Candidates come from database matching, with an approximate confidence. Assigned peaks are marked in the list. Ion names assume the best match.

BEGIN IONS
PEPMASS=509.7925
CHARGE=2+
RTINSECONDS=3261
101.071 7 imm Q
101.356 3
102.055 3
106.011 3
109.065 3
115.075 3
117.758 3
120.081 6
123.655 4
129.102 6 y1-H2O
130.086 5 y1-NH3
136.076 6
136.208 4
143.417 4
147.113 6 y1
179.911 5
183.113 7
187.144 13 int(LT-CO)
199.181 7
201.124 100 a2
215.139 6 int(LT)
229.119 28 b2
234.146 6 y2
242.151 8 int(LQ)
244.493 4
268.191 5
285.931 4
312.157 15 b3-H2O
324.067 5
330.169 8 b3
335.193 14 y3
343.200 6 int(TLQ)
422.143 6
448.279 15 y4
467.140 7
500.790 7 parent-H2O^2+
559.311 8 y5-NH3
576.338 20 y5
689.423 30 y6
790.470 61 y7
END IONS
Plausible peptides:
* DLTLQLTSK (confident)
Modifications: none; Elemental formula: C44H79N11O16; Mass error: -0.2 ppm; Protein: Translational activator GCN1, putative (PBANKA_1403800, A0A509ARV0); Position in protein: 1383-1391; Organism: Plasmodium berghei; Residues the ladder does not order: D1-L2

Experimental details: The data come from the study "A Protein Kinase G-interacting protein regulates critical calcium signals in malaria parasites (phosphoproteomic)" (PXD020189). This one is from Plasmodium berghei ANKA. Experimental condition: strain: ANKA. Proteolytic enzyme: trypsin. Spectra were acquired on Orbitrap Fusion Lumos.